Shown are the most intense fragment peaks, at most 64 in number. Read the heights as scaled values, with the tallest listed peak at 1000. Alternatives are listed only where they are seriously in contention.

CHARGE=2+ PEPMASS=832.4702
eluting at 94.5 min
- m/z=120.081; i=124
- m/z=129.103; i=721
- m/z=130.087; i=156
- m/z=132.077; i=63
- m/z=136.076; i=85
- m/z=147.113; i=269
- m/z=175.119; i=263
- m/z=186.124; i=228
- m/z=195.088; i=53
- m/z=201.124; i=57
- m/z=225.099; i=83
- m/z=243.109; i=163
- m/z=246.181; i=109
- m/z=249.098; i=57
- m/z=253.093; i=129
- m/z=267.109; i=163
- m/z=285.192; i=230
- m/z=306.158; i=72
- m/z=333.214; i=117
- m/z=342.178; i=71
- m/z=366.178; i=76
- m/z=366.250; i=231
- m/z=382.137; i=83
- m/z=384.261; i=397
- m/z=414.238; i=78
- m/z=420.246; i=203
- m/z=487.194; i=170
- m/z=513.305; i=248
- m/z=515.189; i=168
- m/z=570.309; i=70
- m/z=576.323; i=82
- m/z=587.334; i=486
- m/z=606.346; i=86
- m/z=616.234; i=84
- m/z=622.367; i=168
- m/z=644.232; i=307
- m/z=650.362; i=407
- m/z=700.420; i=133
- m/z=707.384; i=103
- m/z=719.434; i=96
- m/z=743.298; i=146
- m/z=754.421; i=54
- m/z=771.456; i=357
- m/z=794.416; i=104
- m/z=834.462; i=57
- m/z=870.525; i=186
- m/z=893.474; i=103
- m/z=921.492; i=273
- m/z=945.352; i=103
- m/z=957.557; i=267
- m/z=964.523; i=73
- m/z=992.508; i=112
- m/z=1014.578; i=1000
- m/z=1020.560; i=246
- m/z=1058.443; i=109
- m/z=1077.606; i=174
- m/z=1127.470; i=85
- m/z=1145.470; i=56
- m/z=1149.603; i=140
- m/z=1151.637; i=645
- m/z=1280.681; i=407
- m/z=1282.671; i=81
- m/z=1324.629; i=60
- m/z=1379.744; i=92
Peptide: VGKVEHGSVALPAIMR
Chance of being right: 99%
Alternatives: -
Chemical formula: C73H126N22O20S | Theoretical neutral mass: 1662.9239 Da | Error: +1.1 ppm | Explained intensity: 65% | Backbone bonds with an ion: 12 of 15 | Species: Homo sapiens | Stretches of unproven order: V1-G2, P12-I14
Marked peaks: y1 (175.119), y2 (306.158), y5 (587.334), y6 (700.420), y7 (771.456), y8 (870.525), y9 (957.557), y10 (1014.578), y11 (1151.637), y11(2+) (576.323), y12 (1280.681), y13 (1379.744), y14(2+) (754.421), b3 (285.192), b4 (384.261), b5 (513.305), b6 (650.362), b7 (707.384), b8 (794.416), b10 (964.523), b11 (1077.606), y5-NH3 (570.309), b4-H2O (366.250), a2 (129.103), a6 (622.367), internal-GK (186.124), internal-HG (195.088), internal-EH-H2O (249.098), internal-EH (267.109), internal-VEH (366.178), internal-GKVE (414.238)

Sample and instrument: The sample material stems from Homo sapiens. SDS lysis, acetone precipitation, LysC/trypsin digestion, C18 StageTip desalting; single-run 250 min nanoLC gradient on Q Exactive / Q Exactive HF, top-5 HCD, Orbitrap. Recorded for this sample: material: cell line; strain: OVCAR5. Proteins were digested with trypsin. Method used for fragmentation: HCD.